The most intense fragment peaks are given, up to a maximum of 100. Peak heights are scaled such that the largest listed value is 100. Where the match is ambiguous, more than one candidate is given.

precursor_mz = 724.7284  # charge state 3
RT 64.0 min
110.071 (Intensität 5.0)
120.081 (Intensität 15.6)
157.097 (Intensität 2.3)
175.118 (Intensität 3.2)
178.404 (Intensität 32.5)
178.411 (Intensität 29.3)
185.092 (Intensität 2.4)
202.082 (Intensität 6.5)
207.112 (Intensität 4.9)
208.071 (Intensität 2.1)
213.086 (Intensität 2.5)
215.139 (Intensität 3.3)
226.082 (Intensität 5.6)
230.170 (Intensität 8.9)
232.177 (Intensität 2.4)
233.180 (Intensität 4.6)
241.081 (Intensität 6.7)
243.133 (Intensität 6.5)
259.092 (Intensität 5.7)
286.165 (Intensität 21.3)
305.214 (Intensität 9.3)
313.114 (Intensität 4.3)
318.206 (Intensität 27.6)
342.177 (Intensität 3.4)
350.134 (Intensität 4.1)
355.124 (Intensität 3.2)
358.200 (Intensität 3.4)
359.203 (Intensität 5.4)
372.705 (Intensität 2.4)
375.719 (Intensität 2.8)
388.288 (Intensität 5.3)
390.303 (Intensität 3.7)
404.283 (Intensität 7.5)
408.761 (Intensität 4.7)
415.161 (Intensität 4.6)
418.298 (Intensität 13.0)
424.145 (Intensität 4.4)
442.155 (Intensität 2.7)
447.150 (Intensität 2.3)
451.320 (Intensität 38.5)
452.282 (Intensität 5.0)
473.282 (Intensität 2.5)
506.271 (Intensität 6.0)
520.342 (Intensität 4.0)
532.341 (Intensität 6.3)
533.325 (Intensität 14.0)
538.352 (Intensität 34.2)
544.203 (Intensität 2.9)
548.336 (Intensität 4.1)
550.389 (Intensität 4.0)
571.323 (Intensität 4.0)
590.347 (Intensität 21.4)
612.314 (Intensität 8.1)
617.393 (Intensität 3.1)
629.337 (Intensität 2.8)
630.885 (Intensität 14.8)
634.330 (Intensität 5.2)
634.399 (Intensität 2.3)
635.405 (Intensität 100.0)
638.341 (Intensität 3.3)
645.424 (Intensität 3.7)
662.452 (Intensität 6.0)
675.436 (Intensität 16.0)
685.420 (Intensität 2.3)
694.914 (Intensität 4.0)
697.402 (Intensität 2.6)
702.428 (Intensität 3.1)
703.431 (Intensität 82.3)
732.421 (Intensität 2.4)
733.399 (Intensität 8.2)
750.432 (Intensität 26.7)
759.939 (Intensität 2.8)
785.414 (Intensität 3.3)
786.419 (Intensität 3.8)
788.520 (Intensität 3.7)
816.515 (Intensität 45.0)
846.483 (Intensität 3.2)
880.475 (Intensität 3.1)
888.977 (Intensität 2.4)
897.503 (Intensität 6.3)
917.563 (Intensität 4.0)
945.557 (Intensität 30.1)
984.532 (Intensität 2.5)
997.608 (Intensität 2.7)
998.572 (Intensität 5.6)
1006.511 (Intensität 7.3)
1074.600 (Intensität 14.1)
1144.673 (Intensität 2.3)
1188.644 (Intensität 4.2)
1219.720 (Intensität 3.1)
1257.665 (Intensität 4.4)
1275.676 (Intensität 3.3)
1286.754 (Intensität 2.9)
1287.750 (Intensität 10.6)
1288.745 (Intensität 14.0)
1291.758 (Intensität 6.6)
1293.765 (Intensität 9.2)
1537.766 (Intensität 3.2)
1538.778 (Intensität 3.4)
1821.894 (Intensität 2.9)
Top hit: (+304.21)-LDGLLEENSFDPSK(+304.21)
Estimated probability: 99%
Modifications: a TMTpro tag on the N-terminus and a TMTpro tag on K14
Error: +1.2 ppm
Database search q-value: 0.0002
From protein: Centromere protein R (ITGB3BP, Q13352)
Position in protein: 9-22
Precursor neutral mass: 2171.163 Da
Residues whose order the peaks leave open: none
Ion assignments:
y3 635.41
b4 703.43
b5 816.52
y1 451.32
y2 538.35
b6 945.56
y3++ 318.21
y4 750.43
b3 590.35
a4 675.44
immonium F 120.08
b7 1074.60
b2 533.33
b1 418.30
intact tag 305.21
y4-NH3 733.40
internal EE-H2O 241.08
internal LE 243.13
internal NS 202.08
y5 897.50
internal EE 259.09
b9-H2O 1257.67
b8 1188.64
internal SFD 350.13
a6 917.56
y2-H2O 520.34
a5 788.52
a1 390.30
b11 M+1 1538.78
b9 1275.68
internal LE-CO 215.14
b11 1537.77
y5-NH3 880.48
y3-H2O 617.39
y4++ 375.72
internal DP 213.09
y6 984.53
internal PS 185.09
y4-H2O 732.42
b4-H2O 685.42
internal PS-CO 157.10

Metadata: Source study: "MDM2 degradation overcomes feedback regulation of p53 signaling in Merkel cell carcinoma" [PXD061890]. Sample from Homo sapiens. For digestion, trypsin was used. The mass spectrometer used was Orbitrap Fusion Lumos, with HCD as the fragmentation method.